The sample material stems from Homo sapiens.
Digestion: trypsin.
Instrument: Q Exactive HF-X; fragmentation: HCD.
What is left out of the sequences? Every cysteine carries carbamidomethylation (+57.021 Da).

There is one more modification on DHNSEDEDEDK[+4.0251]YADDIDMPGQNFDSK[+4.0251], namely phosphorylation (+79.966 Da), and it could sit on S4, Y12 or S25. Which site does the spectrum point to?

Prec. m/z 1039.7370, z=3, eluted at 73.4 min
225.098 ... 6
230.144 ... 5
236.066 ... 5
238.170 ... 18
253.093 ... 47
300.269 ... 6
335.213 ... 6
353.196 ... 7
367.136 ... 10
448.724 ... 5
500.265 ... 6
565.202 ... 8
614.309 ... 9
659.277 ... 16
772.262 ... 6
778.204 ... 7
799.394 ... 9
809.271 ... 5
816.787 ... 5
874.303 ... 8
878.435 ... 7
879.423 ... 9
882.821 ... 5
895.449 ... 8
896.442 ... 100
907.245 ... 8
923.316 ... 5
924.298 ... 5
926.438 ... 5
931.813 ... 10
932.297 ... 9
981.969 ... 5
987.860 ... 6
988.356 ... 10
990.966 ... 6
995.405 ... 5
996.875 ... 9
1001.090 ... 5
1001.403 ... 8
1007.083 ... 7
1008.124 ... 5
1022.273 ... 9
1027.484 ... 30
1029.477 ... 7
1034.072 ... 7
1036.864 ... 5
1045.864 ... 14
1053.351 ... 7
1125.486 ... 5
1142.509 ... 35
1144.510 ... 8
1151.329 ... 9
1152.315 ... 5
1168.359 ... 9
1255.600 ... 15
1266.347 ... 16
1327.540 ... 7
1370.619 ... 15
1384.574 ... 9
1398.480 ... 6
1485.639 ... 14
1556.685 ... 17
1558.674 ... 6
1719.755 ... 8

On the basis of b(7)+ at 907.245, b(8)+ at 1022.273 and b(10)+ at 1266.347, the site that fits is S4, not Y12. With the modification on S4 there is a fit to y(8)+ at 896.442, y(9)+ at 1027.484 and y(10)+ at 1142.509; with it on S25 there is not. With the modification at S4, the peptide reads DHNS[+79.9663]EDEDEDK[+4.0251]YADDIDMPGQNFDSK[+4.0251].

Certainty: secure
Fragment matches: 225.098 -> a(2)+; 238.170 -> y(2)+; 253.093 -> b(2)+; 353.196 -> y(3)+; 367.136 -> b(3)+; 448.724 -> y(8)++; 500.265 -> y(4)+; 565.202 -> b(5)-H3PO4+; 614.309 -> y(5)+; 659.277 -> int PGQNFD; 772.262 -> b(12)-H2O++; 778.204 -> b(6)+; 799.394 -> y(7)+; 809.271 -> b(7)-H3PO4+; 816.787 -> b(13)++; 874.303 -> b(14)++; 878.435 -> y(8)-H2O+; 879.423 -> y(8)-NH3+; 882.821 -> b(15)-H3PO4++; 896.442 -> y(8)+; 907.245 -> b(7)+; 924.298 -> b(8)-H3PO4+; 926.438 -> y(16)++; 931.813 -> b(15)++; 988.356 -> b(16)++; 996.875 -> b(17)-H3PO4++; 1001.403 -> y(25)+++; 1007.083 -> p-H3PO4+++; 1022.273 -> b(8)+; 1027.484 -> y(9)+; 1034.072 -> p-NH3+++; 1036.864 -> b(17)-H2O++; 1045.864 -> b(17)++; 1125.486 -> y(10)-NH3+; 1142.509 -> y(10)+; 1168.359 -> b(10)-H3PO4+; 1255.600 -> y(11)+; 1266.347 -> b(10)+; 1370.619 -> y(12)+; 1485.639 -> y(13)+; 1556.685 -> y(14)+; 1719.755 -> y(15)+